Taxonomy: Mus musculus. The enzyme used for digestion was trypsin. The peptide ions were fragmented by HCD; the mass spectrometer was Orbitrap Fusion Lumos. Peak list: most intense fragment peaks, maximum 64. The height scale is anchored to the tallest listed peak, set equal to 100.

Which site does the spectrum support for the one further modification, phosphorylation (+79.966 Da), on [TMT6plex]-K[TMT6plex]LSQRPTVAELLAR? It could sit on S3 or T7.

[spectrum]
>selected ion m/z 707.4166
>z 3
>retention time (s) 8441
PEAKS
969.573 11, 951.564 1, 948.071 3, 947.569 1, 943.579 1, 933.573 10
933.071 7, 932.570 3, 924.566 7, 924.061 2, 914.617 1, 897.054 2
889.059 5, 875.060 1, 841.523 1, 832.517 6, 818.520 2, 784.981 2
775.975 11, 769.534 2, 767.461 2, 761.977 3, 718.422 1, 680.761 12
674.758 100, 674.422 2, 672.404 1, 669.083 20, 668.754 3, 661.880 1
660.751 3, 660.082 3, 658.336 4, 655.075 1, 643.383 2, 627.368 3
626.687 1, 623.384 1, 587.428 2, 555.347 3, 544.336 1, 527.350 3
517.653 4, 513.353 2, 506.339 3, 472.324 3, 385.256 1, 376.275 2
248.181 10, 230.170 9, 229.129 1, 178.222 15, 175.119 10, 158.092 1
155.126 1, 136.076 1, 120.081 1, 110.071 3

S3 bears the modification, and the peptide is [TMT6plex]-K[TMT6plex]LS[Phospho]QRPTVAELLAR. Checked against y11^2+ at 627.368 and y9 at 969.573: S3 fits, no fit for T7.

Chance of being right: 99%
Peak labels:
ion	m/z
y1-17	158.092
y1	175.119
y2-17	229.129
cleaved tag	230.170
y4	472.324
b5-98^2+	527.350
b1	587.428
y11^2+	627.368
y12-98^2+	661.880
y6	672.404
precursor-98^3+	674.758
y13-98^2+	718.422
b3-98	769.534
b10-98^2+	775.975
b11-98^2+	832.517
b12-98^2+	889.059
y9-18	951.564
y9	969.573